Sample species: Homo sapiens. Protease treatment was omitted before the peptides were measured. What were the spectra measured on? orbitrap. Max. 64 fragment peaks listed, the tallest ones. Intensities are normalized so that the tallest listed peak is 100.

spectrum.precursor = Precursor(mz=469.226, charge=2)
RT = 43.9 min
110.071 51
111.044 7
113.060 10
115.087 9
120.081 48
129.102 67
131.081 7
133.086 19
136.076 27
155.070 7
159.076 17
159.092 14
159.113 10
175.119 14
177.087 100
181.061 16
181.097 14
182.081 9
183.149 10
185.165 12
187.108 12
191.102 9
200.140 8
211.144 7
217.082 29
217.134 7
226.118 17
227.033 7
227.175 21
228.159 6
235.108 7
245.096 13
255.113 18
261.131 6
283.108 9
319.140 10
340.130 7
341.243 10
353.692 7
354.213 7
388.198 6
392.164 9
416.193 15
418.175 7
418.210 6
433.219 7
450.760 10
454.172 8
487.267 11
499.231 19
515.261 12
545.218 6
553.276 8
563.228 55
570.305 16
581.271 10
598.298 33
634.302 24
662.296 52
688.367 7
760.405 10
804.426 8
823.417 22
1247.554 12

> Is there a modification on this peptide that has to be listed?
Yes, report oxidation on M1.

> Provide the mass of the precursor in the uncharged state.
A neutral mass of 936.437 Da follows from (m/z − 1.00728) × 2.

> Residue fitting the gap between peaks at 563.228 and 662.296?
Spacing 99.068 -> valine (V), residue mass 99.068.

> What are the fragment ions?
177.09: y2
245.10: b2
392.16: b3
563.23: b5
662.30: b6
159.08: y2-H2O
181.10: b2-CH4SO
499.23: b5-CH4SO
545.22: b5-H2O
598.30: b6-CH4SO
634.30: a6
319.14: FGN internal
416.19: PFGN internal
418.21: FGNV internal
515.26: PFGNV internal
120.08: imm F

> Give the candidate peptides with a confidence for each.
#1 M(ox)PFGNVVSA (99%)